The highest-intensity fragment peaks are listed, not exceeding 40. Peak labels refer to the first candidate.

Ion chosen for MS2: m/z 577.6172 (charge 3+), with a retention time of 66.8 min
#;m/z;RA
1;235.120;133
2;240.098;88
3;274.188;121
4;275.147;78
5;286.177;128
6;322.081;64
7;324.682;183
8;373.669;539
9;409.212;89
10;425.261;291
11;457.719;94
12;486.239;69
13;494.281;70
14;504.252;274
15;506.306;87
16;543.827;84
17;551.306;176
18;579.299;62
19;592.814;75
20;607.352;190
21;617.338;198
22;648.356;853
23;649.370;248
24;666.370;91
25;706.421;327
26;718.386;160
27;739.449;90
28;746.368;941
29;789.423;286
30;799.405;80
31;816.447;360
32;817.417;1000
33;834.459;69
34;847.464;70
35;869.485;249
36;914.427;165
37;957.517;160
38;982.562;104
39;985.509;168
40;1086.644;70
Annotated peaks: 817.417 (b(7)), 648.356 (y(6)-98), 373.669 (y(6)^2+), 816.447 (y(8)-98), 425.261 (y(3)), 789.423 (a(7)), 504.252 (b(4)), 617.338 (b(5)), 324.682 (y(6)-98^2+), 551.306 (y(5)-98), 985.509 (b(9)), 914.427 (y(8)), 957.517 (a(9)), 457.719 (y(8)^2+), 409.212 (b(7)^2+), 799.405 (b(7)-18), 275.147 (b(2)-17), 494.281 (y(4)-98), 486.239 (b(4)-18), 322.081 (internal PGS(ph))
Sequence: ER(+6)PDLEAPAPGS(ph)PFR(+6)
Estimated confidence: 99%
Mods: a heavy SILAC label on R2, phosphorylation on S12 and a heavy SILAC label on R15; Molecular formula: C60[13C]12H112N21O26P; Calculated monoisotopic mass: 1729.8228 Da; Mass error: +4.0 ppm; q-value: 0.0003; From protein: Kinesin-like protein KIF13B (KIF13B, Q9NQT8); Location: 1633-1647; Species: Homo sapiens

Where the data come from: This one is from Homo sapiens. Digested with trypsin. Acquisition: HCD on Q Exactive HF-X.